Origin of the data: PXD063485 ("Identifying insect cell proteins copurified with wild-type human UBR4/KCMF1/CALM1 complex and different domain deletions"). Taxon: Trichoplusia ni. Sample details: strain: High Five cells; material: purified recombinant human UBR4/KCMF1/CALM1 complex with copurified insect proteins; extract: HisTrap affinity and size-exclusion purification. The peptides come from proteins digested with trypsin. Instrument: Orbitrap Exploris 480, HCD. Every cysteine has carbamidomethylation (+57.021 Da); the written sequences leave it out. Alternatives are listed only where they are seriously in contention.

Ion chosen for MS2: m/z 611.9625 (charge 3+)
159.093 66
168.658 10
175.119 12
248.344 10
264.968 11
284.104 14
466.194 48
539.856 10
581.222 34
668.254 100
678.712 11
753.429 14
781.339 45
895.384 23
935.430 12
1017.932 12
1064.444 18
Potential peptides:
  VGVLQNAAWNLSDMCR: highly likely
Mods: only the fixed ones
Chemical formula: C77H124N24O24S2
Share of listed intensity explained: 80%
Bonds covered: 7 of 15
Source protein: HECT-type E3 ubiquitin transferase (LOC113492745, A0A7E5VD20)
Observed mass: 1832.866 Da
Residues the ladder does not order: V1-A8, M14-C15
Interpreted peaks:
175.12,y1
466.19,y3
581.22,y4
668.25,y5
781.34,y6
895.38,y7
753.43,b8
1064.44,y8-NH3
159.09,imm. W